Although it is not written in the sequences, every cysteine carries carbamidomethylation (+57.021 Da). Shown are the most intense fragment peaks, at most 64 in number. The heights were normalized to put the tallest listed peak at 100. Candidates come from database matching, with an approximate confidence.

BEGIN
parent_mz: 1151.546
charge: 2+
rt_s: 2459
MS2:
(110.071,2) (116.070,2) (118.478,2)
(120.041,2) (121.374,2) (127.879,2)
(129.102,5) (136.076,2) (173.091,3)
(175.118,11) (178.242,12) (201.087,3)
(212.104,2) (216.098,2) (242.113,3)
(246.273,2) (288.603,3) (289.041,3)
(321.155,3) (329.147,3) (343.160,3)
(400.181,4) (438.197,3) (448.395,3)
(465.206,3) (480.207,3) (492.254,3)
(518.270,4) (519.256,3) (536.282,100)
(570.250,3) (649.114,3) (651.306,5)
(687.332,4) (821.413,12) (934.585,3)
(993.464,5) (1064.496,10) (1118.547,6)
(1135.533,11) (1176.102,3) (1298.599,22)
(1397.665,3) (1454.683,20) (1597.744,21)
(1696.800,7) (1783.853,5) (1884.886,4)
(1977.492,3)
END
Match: GTSTATSVE(me)GVYAAGDVADPTYR
Probability correct: 0.90
Theoretical neutral mass: 2301.0761 Da | Matched intensity: 77% | Backbone bonds with an ion: 14 of 22 | Neutral mass: 2301.077 Da | Stretches of unproven order: G1-A5, G15-D16, V17-A18, P20-Y22
Matched peaks:
y1 175.118
y4 536.282
y5 651.306
y7 821.413
y9 993.464
y10 1064.496
y11 1135.533
y12 1298.599
y13 1397.665
y14 1454.683
y15 1597.744
y16 1696.800
y17 1783.853
y18 1884.886
y2-NH3 321.155
y4-H2O 518.270
y4-NH3 519.256
b4-H2O 329.147
b5-H2O 400.181
b8-H2O 687.332
internal TA 173.091
internal E(me)G 201.087
internal AGDV 343.160
imm(Y) 136.076

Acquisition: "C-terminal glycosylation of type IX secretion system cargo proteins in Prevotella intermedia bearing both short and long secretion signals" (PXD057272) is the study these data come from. The sample is from Prevotella intermedia ATCC 25611 = DSM 20706. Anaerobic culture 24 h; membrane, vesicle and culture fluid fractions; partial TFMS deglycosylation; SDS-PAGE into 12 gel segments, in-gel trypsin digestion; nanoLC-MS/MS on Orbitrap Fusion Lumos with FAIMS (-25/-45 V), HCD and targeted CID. Experimental condition: strain: ATCC 25611; medium: brain-heart infusion and tryptic soy broth with hemin, vitamin K and cysteine; time: 24 h growth. For digestion, trypsin was used. Measurements were performed with Orbitrap Fusion Lumos as the instrument.